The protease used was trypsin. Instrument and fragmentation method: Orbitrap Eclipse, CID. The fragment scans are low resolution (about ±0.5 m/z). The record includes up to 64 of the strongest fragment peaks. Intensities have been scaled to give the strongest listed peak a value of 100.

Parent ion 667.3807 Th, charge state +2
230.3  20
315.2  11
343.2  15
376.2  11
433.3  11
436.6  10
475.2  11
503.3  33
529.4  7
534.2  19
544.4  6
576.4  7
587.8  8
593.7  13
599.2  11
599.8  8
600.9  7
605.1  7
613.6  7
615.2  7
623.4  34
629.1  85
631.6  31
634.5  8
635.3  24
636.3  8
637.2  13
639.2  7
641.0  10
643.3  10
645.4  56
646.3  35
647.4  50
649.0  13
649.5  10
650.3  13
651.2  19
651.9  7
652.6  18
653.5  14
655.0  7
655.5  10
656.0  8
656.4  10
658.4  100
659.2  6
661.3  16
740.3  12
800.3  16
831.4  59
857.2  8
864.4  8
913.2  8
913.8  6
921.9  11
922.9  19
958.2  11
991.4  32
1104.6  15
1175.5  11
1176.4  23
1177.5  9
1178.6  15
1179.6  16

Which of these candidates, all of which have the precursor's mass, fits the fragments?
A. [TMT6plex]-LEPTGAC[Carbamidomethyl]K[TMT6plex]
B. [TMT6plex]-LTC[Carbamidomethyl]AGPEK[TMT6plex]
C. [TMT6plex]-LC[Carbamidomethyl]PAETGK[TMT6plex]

C, which is [TMT6plex]-LC[Carbamidomethyl]PAETGK[TMT6plex].

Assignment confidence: almost certain
Fragment annotation: 658.4 is parent-H2O²⁺, 831.4 is y6, 503.3 is b2, 991.4 is y7, 534.2 is y3, 800.3 is b5, 343.2 is b1, 376.2 is y1, 475.2 is a2, 315.2 is a1, 433.3 is y2, 643.3 is a4